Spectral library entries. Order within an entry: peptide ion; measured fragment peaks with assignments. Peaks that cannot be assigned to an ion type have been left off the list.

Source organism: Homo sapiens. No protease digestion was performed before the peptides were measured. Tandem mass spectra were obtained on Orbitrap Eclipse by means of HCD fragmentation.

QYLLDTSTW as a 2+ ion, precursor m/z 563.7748
101.071 → 7 a(1)
136.076 → 52 imm Y
159.092 → 65 imm W
187.087 → 7 y(1)-H2O
199.181 → 6 int(LL-CO)
205.097 → 100 y(1)
217.082 → 10 int(DT)
227.176 → 6 int(LL)
264.135 → 22 a(2)
274.119 → 12 b(2)-H2O
288.135 → 13 y(2)-H2O
292.130 → 30 b(2)
306.146 → 50 y(2)
312.156 → 7 int(LDT-H2O)
330.167 → 7 int(LDT)
342.203 → 13 int(LLD)
387.204 → 12 b(3)-H2O
388.188 → 27 b(3)-NH3
393.176 → 6 y(3)
405.215 → 34 b(3)
443.249 → 6 int(LLDT)
500.288 → 6 b(4)-H2O
518.299 → 7 b(4)
615.317 → 27 b(5)-H2O
633.326 → 9 b(5)
716.365 → 10 b(6)-H2O
How sure: 99%

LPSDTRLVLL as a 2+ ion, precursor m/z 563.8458
132.102 → 19 y(1)
157.097 → 7 int(PS-CO)
183.149 → 24 a(2)
185.092 → 8 int(PS)
185.165 → 4 int(LV-CO)
211.144 → 14 b(2)
213.159 → 3 int(LV)
245.186 → 29 y(2)
300.119 → 5 int(PSD)
335.679 → 12 b(6)²⁺
392.222 → 6 b(7)²⁺
432.750 → 3 b(8)-H2O²⁺
441.756 → 52 b(8)²⁺
470.308 → 3 int(TRLV)
498.298 → 10 b(9)²⁺
507.304 → 100 y(9)²⁺
557.269 → 4 int(PSDTR)
670.353 → 10 b(6)
714.488 → 40 y(6)
783.435 → 4 b(7)
829.515 → 24 y(7)
854.511 → 9 a(8)
882.505 → 40 b(8)
898.539 → 4 y(8)-H2O
916.547 → 100 y(8)
995.589 → 10 b(9)
1013.600 → 45 y(9)
How sure: 99%

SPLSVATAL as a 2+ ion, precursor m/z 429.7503
132.102 → 100 y(1)
157.097 → 18 a(2)
185.092 → 14 b(2)
203.139 → 35 y(2)
280.166 → 32 b(3)-H2O
298.177 → 36 b(3)
357.214 → 7 y(4)-H2O
367.199 → 37 b(4)-H2O
385.209 → 22 b(4)
397.246 → 6 int(PLSV)
456.283 → 11 y(5)-H2O
466.267 → 38 b(5)-H2O
468.283 → 5 int(PLSVA)
484.279 → 13 b(5)
537.306 → 12 b(6)-H2O
555.316 → 16 b(6)
638.353 → 20 b(7)-H2O
How sure: 99%

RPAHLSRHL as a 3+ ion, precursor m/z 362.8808
110.071 → 100 imm H
237.135 → 32 b(2)-NH3
254.161 → 78 b(2)
269.161 → 16 y(2)
325.197 → 64 b(3)
434.261 → 18 a(4)
462.258 → 38 b(4)
512.290 → 74 y(4)
625.379 → 31 y(5)
How sure: 99%